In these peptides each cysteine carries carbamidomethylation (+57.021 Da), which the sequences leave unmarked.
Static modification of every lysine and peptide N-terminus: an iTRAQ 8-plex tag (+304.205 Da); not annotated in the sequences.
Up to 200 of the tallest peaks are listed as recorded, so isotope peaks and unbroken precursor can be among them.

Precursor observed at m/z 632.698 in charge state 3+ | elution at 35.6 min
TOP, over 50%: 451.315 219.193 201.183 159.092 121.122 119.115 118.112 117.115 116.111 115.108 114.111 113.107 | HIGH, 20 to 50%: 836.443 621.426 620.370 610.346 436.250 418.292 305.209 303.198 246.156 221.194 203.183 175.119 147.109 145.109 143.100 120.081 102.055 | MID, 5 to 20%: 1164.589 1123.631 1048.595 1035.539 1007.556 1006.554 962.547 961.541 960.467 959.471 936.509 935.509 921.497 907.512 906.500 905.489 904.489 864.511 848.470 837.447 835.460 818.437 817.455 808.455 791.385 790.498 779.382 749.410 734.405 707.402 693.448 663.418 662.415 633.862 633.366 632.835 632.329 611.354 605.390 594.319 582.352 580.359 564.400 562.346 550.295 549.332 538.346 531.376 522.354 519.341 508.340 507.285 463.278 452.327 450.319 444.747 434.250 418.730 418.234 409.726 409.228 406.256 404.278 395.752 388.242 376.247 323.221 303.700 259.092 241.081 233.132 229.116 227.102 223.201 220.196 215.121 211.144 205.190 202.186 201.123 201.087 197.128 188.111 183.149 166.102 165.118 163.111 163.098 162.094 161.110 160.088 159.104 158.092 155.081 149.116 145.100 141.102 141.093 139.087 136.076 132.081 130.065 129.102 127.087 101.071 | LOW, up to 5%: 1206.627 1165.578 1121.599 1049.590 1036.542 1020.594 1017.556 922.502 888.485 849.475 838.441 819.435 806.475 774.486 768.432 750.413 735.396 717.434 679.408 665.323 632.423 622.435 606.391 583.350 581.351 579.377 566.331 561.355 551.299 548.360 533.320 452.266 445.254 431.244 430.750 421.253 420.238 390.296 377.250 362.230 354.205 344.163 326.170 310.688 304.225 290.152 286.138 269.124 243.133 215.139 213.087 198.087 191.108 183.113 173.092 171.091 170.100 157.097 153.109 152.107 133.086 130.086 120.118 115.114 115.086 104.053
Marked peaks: y1 = 451.315, y2 = 508.340, y3 = 605.390, y3^2 = 303.198, y4 = 662.415, b1 = 406.256, b2 = 463.278, b3 = 610.346, b4 = 707.402, b5 = 836.443, b6 = 935.509, b7 = 1048.595, y2-NH3^2 = 246.156, b5-H2O = 818.437, a3 = 582.352, a4 = 679.408, a6 = 907.512, a7 = 1020.594, internal-PEV = 326.170, Imm-E = 102.055, Imm-W = 159.092, whole tag = 305.209, tag reporter = 113.107, tag reporter = 114.111, tag reporter = 115.108, tag reporter = 115.114, tag reporter = 116.111, tag reporter = 117.115, tag reporter = 118.112, tag reporter = 119.115, tag reporter = 120.118, tag reporter = 121.122, y3^2 M+1 = 303.700, y3 M+1 = 606.391, b3 M+1 = 611.354, y4 M+1 = 663.418, b5-H2O M+1 = 819.435, b5 M+1 = 837.447, b6 M+1 = 936.509, b7 M+1 = 1049.590
Leading candidate: TGFPEVIWGPGK
Assignment confidence: 99%
Not ruled out: n/a
Elemental formula: C76[13C]14H138N20[15N]2O22 | Monoisotopic mass: 1895.0766 Da | Explained intensity: 45% | Backbone bonds with an ion: 11 of 11 | Stretches of unproven order: none

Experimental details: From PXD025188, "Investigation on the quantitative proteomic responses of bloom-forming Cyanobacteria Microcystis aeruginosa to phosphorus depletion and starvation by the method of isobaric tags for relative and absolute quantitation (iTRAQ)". Source species: Microcystis aeruginosa. Experimental condition: strain: FACHB-905; material: cells; medium: BG-11 with varied phosphorus; time: 7 days; mixed conditions: phosphorus 5.4 mg/L (2 replicates), 0.054 mg/L (3 replicates), 0 mg/L (3 replicates); fraction: SCX fraction 5. The proteins were cleaved with trypsin. Mass spectrometer Q Exactive HF, fragmentation HCD.